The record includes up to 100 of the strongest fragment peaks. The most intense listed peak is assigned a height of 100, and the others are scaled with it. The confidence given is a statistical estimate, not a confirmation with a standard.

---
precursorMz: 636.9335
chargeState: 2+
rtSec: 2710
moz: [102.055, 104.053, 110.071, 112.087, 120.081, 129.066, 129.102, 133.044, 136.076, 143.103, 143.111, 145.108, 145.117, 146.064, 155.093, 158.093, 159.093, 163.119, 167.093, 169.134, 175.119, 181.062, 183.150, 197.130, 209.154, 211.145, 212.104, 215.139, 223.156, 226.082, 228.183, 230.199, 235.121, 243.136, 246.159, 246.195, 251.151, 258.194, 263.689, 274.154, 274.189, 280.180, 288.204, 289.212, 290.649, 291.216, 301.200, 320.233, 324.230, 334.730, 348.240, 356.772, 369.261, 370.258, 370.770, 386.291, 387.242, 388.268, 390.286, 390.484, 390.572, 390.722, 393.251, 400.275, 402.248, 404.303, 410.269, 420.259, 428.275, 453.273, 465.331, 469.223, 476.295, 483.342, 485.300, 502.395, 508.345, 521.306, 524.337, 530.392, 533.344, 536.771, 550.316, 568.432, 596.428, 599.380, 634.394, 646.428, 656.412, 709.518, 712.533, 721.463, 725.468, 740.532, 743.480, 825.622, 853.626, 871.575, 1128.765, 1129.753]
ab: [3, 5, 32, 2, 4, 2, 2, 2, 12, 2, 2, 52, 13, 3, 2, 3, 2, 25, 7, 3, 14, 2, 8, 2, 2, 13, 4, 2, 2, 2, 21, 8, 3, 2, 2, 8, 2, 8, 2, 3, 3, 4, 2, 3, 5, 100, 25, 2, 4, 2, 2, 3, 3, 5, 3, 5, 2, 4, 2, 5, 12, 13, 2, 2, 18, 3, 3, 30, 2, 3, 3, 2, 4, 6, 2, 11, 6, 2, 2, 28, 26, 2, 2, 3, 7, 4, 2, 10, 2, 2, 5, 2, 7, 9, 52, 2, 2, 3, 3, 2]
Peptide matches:
* [iTRAQ4plex]-LK[iTRAQ4plex]PLLEK[iTRAQ4plex] (confidence 0.50)
* [iTRAQ4plex]-LK[iTRAQ4plex]PILEK[iTRAQ4plex] (confidence 0.50)
I/L variants: identical fragment masses.
Annotated peaks for the leading candidate: 291.216 y1, 743.480 y5, 145.108 tag ion, 420.259 y2, 530.392 b2, 533.344 y3, 402.248 y2-18, 211.145 internal PL, 502.395 a2, 646.428 y4, 740.532 b4, 183.150 internal PL-28, 230.199 a1, 258.194 b1, 725.468 y5-18, 596.428 internal K[iTRAQ4plex]PLL, 483.342 internal K[iTRAQ4plex]PL, 508.345 y6(2+), 712.533 a4, 370.258 internal K[iTRAQ4plex]P, 324.230 internal PLL, 453.273 internal PLLE, 102.055 imm. E, 370.770 b4(2+), 274.189 y1-17, 243.136 internal LE, 215.139 internal LE-28

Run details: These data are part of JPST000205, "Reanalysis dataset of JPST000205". Material from Homo sapiens was analysed. Quantitative proteomics comparing a metastatic clone of the colorectal cancer cell line HCT116 with its non-metastatic parent clone. Samples were iTRAQ 4-plex labelled (metastatic: 116/117. Sample details: strain: HCT116; material: cells; health: colorectal cancer; itraq mix: metastatic clone (116, 117) vs non-metastatic parent clone (114, 115). Digestion of the proteins employed trypsin. MS used: LTQ Orbitrap Velos.